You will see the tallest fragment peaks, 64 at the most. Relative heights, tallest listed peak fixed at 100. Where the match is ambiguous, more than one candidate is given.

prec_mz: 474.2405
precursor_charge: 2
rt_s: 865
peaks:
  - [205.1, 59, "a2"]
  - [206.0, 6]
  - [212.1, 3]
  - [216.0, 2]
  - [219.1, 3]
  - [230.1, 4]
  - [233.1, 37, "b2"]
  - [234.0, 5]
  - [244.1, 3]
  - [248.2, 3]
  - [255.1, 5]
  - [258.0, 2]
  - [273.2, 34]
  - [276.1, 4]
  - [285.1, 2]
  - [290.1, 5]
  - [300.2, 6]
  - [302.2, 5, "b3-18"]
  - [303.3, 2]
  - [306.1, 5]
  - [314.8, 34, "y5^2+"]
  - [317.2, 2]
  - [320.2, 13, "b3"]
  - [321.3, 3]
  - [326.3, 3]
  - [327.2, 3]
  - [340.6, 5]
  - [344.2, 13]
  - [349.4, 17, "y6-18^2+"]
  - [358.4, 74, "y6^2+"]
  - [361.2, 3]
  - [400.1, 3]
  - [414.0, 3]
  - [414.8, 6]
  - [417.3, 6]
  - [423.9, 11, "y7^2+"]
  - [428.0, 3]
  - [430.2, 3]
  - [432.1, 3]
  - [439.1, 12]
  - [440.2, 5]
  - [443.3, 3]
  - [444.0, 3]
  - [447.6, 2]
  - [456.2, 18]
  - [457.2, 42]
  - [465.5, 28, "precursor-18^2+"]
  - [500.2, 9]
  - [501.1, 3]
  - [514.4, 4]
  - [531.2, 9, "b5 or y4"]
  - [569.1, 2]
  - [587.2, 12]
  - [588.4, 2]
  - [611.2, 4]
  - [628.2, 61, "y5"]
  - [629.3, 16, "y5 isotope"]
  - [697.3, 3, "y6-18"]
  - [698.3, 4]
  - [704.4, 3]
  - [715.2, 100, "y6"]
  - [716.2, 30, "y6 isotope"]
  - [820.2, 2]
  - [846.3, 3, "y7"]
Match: TMSPNNRK
Assignment confidence: confident
Mods: none
Molecular formula: C37H66N14O13S
Precursor mass error: +1.1 ppm
Explained intensity: 64%
Bond coverage: 3 of 7
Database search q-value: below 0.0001
Observed mass: 946.466 Da
Order not shown by the fragments: P4-K8

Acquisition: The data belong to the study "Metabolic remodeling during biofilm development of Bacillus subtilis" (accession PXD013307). The specimen is from Bacillus subtilis subsp. subtilis NCIB 3610 = ATCC 6051 = DSM 10. Enzymatic digestion was performed using trypsin. Precursors were fragmented using HCD. Fragments were measured at unit resolution, so match them within 0.5 m/z.